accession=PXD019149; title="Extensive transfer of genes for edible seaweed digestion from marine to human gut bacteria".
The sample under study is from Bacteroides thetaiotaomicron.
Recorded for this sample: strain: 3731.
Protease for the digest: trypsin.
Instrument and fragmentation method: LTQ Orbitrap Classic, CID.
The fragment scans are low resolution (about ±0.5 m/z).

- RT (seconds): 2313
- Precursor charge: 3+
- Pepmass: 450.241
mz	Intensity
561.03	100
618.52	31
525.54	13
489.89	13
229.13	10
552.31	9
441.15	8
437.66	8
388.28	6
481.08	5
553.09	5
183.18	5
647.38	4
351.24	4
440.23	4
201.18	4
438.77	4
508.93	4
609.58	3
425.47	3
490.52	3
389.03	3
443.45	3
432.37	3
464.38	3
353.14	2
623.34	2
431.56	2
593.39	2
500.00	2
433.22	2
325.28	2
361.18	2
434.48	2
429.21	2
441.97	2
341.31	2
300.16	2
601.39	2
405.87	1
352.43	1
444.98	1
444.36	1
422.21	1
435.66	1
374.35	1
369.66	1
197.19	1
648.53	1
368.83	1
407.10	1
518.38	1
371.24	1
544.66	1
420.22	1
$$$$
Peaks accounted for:
m/z 201.18: a2
m/z 229.13: b2
m/z 351.24: y3
m/z 425.47: y7++
m/z 443.45: b8++
m/z 464.38: y4
m/z 489.89: y8++
m/z 525.54: y9++
m/z 561.03: y10++
m/z 593.39: y5
m/z 618.52: y11++
Match: LDAAEKQEIFGK
Probability: 99%
Mods: none
Elemental formula: C60H97N15O20
Monoisotopic mass: 1347.7034 Da
Share of listed intensity explained: 61%
Peptide ends: one end was not made by the enzyme
Order not shown by the fragments: K6-Q7, F10-K12